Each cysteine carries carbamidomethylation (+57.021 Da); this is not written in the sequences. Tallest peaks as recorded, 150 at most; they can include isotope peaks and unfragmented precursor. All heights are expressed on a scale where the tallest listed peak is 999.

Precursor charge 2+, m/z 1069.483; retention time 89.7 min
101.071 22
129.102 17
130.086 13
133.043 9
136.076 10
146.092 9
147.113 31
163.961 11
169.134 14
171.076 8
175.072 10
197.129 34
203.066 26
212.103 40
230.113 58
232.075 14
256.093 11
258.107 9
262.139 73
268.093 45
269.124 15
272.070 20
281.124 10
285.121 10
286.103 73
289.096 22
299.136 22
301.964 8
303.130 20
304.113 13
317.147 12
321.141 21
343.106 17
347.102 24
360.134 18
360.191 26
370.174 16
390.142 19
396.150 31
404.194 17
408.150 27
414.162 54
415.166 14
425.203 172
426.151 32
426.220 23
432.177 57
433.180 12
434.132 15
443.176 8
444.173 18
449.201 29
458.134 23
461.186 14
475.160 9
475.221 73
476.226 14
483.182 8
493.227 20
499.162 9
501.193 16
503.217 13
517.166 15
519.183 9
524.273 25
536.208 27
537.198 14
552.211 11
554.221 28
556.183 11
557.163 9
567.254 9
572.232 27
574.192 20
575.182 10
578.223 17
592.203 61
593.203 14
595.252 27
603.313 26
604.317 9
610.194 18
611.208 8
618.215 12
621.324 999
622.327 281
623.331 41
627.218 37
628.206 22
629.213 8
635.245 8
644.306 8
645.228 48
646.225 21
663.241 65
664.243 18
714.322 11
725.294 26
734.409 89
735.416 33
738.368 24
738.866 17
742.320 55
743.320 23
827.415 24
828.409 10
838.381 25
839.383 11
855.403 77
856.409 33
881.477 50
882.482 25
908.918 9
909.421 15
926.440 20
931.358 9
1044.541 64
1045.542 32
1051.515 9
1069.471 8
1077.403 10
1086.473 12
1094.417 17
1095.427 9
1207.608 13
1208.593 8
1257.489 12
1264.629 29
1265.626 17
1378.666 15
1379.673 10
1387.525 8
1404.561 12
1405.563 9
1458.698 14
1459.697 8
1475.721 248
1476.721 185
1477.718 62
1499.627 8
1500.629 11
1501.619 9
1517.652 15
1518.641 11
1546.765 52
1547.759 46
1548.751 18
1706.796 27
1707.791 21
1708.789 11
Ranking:
1. DSTQCAPNGYYFIPVYDK (confidence 99%)
Modifications: only the fixed ones | Elemental formula: C97H136N22O31S | Intensity explained: 77% | Bond coverage: 16 of 17 | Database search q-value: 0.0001 | Order not shown by the fragments: D1-S2
Interpreted peaks: imm(Q) (101.071), y1-H2O (129.102), y1-NH3 (130.086), imm(C(cam)) (133.043), imm(Y) (136.076), y1 (147.113), int PV-CO (169.134), a2 (175.072), int PV (197.129), b2 (203.066), int PN (212.103), int TQ (230.113), int CA (232.075), y2 (262.139), int PNG (269.124), b3-H2O (286.103), int QC (289.096), int STQ-H2O (299.136), b3 (304.113), int STQ (317.147), int QCA (360.134), int PVY (360.191), int TQC (390.142), b4-H2O (414.162), b4-H2O isotope (415.166), y3 (425.203), b4 (432.177), b4 isotope (433.180), int PVYD (475.221), int PVYD isotope (476.226), y4 (524.273), b5-H2O (574.192), b5-NH3 (575.182), b5 (592.203), b5 isotope (593.203), int PNGYY (595.252), y5-H2O (603.313), y5-H2O isotope (604.317), y5 (621.324), y5 isotope (622.327), y5 2nd isotope (623.331), a6 (635.245), b6-H2O (645.228), b6 (663.241), b6 isotope (664.243), y6 (734.409), y6 isotope (735.416), y12++ (738.368), y12++ isotope (738.866), int PNGYYF (742.320), int PNGYYF isotope (743.320), y7 (881.477), y7 isotope (882.482), y15-H2O++ (908.918), y15-NH3++ (909.421), b9 (931.358), y8 (1044.541), y8 isotope (1045.542), b10-NH3 (1077.403), b10 (1094.417), b10 isotope (1095.427), y9 (1207.608), b11 (1257.489), y10 (1264.629), y10 isotope (1265.626), y11 (1378.666), y11 isotope (1379.673), b12-NH3 (1387.525), b12 (1404.561), b12 isotope (1405.563), y12-NH3 (1458.698), y12-NH3 isotope (1459.697), y12 (1475.721), y12 isotope (1476.721), y12 2nd isotope (1477.718), b13-H2O (1499.627), b13-NH3 (1500.629), b13 (1517.652), y13 (1546.765), y13 isotope (1547.759), y13 2nd isotope (1548.751), y14 (1706.796), y14 isotope (1707.791), y14 2nd isotope (1708.789)

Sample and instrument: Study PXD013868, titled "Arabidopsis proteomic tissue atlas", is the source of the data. Biological source: Arabidopsis thaliana. The proteins were cleaved with trypsin. The mass spectrometer used was Q Exactive HF, with HCD as the fragmentation method.